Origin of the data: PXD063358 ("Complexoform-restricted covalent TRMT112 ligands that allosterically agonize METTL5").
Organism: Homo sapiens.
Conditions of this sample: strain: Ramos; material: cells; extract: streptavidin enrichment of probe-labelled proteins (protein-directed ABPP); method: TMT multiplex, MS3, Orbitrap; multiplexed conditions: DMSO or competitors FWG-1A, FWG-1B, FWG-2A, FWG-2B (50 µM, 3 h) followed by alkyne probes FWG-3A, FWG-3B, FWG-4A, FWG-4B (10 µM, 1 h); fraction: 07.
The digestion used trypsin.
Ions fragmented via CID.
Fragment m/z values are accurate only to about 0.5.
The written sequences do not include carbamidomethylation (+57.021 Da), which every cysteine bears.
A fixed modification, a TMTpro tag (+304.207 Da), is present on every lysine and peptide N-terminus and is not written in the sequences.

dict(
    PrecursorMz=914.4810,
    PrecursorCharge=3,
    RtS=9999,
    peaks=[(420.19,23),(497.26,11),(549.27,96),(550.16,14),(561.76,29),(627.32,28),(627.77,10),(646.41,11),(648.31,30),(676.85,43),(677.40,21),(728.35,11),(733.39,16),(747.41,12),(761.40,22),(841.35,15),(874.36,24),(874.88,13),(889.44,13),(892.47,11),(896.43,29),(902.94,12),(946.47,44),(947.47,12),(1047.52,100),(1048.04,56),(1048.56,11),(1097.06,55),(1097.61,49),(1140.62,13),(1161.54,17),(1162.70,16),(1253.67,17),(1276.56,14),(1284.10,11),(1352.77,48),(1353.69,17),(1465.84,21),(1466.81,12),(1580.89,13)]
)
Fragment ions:
ion	m/z
y4	549.27
y5	648.31
y6	761.40
y7	889.44
y8	946.47
y11	1276.56
b3	646.41
b4	747.41
b7	1140.62
b8	1253.67
b8^2+	627.32
b9	1352.77
b9^2+	676.85
b10	1465.84
b10^2+	733.39
b11	1580.89
b16^2+	1047.52
b17^2+	1097.06
b20^2+	1284.10
b5-H2O	892.47
y3 or b1	420.19
y10 or y20^2+	1161.54
y4 iso1	550.16
y8 iso1	947.47
b9 iso1	1353.69
b10 iso1	1466.81
Likeliest peptide: DILTYTELVLDSQGQLVEMNR, probability 99%
Elemental formula: C113[13C]7H198N28[15N]2O40S
Theoretical neutral mass: 2740.4278 Da
Error: -2.4 ppm
Share of listed intensity explained: 70%
Bonds covered: 13 of 20
From protein: Acetyl-CoA carboxylase 2 (ACACB, O00763)
Protein positions: 1741-1761
Neutral mass: 2740.421 Da